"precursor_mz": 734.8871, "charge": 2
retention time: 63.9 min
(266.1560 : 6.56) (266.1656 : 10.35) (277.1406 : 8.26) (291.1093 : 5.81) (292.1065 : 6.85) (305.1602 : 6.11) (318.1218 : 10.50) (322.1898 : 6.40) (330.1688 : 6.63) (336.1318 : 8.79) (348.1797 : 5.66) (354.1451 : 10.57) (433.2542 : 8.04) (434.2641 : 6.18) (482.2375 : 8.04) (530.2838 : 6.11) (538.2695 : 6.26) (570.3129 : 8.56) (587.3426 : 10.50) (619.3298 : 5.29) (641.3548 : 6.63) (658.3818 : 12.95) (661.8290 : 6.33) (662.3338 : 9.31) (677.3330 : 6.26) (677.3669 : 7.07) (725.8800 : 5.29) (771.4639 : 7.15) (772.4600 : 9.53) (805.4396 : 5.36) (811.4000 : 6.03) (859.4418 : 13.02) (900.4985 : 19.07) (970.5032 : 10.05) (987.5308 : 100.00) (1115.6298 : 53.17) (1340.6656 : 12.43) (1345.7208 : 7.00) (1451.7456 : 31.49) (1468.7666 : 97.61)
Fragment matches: int. IAH at 322.1898, int. SEI at 330.1688, b3-H2O at 336.1318, b3 at 354.1451, y3-NH3 at 433.2542, b4 at 482.2375, y4-NH3 at 570.3129, y4 at 587.3426, y5-NH3 at 641.3548, y5 at 658.3818, b11++ at 661.8290, b11++ 13C at 662.3338, y11++ at 677.3669, prec-H2O++ at 725.8800, y6 at 771.4639, b7 at 811.4000, y7 at 900.4985, y8-NH3 at 970.5032, y8 at 987.5308, y9 at 1115.6298, prec at 1468.7666
Peptide call: DTHKSEIAHRFK
Confidence: secure, 99%
Monoisotopic mass: 1467.7583 Da | Mass error: +0.9 ppm | Share of listed intensity explained: 71% | Backbone bonds with an ion: 8 of 11 | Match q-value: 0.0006 | Order not shown by the fragments: T2-H3, H9-F11

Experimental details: Experimental condition: organism: adeno-associated virus (recombinant vector); strain: AAV serotype 5; material: purified recombinant AAV vector preparation. Enzyme: Asp-N. For these measurements the instrument was timsTOF fleX MALDI-2.